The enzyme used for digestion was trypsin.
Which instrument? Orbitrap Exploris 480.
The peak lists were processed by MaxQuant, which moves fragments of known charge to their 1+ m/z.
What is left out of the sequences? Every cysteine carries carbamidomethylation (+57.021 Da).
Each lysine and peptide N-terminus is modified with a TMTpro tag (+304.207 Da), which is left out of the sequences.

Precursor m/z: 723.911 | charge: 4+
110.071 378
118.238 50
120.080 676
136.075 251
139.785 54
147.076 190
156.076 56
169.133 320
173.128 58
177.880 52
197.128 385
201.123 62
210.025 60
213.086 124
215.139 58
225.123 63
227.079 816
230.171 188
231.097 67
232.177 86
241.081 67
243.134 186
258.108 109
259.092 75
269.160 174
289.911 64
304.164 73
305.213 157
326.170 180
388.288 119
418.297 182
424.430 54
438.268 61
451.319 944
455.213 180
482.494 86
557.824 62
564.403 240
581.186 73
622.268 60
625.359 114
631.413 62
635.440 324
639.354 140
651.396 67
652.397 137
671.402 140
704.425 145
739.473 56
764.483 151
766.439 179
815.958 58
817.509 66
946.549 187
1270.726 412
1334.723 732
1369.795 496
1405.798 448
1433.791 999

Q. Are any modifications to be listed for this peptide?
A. Yes, oxidation on M1.

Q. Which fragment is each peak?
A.
- y1 +K, 451.319
- y2 +I, 564.403
- y3 +A, 635.440
- y4 +E, 764.483
- b4^2, 557.824
- b5^2 +Y, 639.354
- b6 +G, 1334.723
- b7 +V, 1433.791
- b6-CH4SO, 1270.726
- b7-CH4SO, 1369.795
- a7, 1405.798
- int(PVE), 326.170
- int(PVEE), 455.213
- Y immonium, 136.075
- whole tag, 305.213

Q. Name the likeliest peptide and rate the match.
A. M[+15.9949]KETYGVPVEEIQEAIK (secure, 99%)

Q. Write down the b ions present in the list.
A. b4, b5, b6 and b7.

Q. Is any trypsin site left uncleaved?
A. Missed sites: 1, after K2.